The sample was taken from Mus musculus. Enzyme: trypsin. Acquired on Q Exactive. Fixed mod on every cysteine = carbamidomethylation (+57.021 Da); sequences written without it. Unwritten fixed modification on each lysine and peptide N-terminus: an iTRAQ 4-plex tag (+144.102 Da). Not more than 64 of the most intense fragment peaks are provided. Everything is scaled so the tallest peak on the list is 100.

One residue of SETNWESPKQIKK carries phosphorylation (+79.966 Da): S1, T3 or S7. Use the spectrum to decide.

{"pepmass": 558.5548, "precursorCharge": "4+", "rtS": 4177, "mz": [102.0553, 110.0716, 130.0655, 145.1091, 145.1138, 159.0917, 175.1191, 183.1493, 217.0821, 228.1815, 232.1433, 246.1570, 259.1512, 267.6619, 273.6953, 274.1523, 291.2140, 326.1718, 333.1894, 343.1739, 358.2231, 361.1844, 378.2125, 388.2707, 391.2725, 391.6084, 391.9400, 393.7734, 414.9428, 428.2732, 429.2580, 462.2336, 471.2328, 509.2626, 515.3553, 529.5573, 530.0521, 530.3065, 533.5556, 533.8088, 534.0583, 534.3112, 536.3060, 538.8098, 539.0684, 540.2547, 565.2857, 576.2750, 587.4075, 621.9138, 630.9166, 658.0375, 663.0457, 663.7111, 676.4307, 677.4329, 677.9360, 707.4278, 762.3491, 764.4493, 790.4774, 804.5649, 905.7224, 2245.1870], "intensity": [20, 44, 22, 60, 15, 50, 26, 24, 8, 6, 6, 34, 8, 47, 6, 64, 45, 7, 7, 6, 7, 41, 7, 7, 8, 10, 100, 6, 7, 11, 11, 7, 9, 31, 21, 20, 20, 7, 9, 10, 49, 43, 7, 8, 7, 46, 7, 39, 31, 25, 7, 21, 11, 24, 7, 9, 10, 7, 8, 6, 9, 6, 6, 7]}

Site = S7; peptide = SETNWES(ph)PKQIKK. A fit to b3 at 462.2336, b4 at 576.2750 and b5 at 762.3491 is obtained with S7 and not with T3. For b2 at 361.1844, b4 at 576.2750 and b5 at 762.3491, S7 gives a match and placement on S1 gives none.

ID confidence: confident, 99%
Peak labels: 291.2140 is y1, 804.5649 is y4, 587.4075 is y6^2, 391.9400 is y6^3, 232.1433 is b1, 361.1844 is b2, 462.2336 is b3, 576.2750 is b4, 762.3491 is b5, 273.6953 is y2-NH3^2, 621.9138 is y7-H3PO4^2, 343.1739 is b2-H2O, 333.1894 is a2, 534.0583 is parent-H3PO4^4, 102.0553 is E immonium, 159.0917 is W immonium, 145.1091 is cleaved tag, 534.3112 is parent-H3PO4^4 isotope